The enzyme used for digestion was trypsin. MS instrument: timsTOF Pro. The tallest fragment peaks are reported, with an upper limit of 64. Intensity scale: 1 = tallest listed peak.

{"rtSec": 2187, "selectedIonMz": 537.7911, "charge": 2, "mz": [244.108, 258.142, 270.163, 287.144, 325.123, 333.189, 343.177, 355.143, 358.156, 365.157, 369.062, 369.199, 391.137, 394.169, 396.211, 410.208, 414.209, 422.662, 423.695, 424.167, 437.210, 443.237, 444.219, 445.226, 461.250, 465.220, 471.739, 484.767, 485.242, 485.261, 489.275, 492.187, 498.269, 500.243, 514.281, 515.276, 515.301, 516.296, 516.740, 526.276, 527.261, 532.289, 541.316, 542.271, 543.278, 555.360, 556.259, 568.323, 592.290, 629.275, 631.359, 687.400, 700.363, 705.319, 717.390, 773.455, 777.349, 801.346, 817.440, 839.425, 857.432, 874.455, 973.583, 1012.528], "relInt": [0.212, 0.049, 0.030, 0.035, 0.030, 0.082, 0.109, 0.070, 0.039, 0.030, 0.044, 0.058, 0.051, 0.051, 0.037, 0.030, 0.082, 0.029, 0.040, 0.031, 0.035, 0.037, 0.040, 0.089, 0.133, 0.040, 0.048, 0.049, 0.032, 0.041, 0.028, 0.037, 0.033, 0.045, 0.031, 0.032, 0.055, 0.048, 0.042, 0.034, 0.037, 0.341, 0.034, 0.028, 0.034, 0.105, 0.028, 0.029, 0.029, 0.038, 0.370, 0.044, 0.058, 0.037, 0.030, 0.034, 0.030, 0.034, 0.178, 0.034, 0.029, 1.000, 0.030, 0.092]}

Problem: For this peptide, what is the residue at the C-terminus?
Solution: Lysine (K)

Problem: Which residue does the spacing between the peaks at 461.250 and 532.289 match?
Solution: Peak-to-peak difference 71.039; matches alanine (A), residue mass 71.037.

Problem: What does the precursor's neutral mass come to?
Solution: Applying (m/z − 1.00728) × 2 yields 1073.568 Da.

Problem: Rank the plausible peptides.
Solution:
1) TVGWVAQWK (99%)

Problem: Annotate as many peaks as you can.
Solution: y2 at 333.189 | y3 at 461.250 | y4 at 532.289 | y5 at 631.359 | y6 at 817.440 | y7 at 874.455 | b3 at 258.142 | b4 at 444.219 | y3-18 at 443.237 | y7-17 at 857.432 | int(GW) at 244.108 | int(VGW) at 343.177